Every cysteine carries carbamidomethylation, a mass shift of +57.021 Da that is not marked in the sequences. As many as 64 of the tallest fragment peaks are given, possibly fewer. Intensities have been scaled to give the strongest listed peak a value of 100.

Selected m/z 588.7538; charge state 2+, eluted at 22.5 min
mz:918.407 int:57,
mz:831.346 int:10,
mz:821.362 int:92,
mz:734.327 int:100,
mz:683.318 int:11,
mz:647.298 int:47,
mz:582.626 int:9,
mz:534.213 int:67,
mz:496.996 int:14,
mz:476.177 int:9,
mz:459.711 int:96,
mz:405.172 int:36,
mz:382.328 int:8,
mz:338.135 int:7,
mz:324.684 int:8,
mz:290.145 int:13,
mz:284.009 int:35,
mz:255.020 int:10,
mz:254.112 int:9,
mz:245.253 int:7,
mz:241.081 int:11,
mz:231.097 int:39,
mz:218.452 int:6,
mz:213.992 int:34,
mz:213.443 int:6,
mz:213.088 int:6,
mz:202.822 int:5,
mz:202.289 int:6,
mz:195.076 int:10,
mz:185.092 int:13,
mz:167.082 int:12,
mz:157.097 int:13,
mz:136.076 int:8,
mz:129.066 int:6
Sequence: EEPSSIEDRD (0.99)
Mass error: -1.0 ppm
Explained intensity: 74%
Taxon: Homo sapiens
Explained peaks: y2+ = 290.145 | y3+ = 405.172 | y4+ = 534.213 | y5+ = 647.298 | y6+ = 734.327 | y7+ = 821.362 | y8+ = 918.407 | y8++ = 459.711 | b2-H2O+ = 241.081 | b3-H2O+ = 338.135 | a2+ = 231.097 | int(PS-CO) = 157.097 | int(PS-H2O) = 167.082 | int(PS) = 185.092

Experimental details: The origin of the sample is Homo sapiens. The experiment used HCD for fragmentation.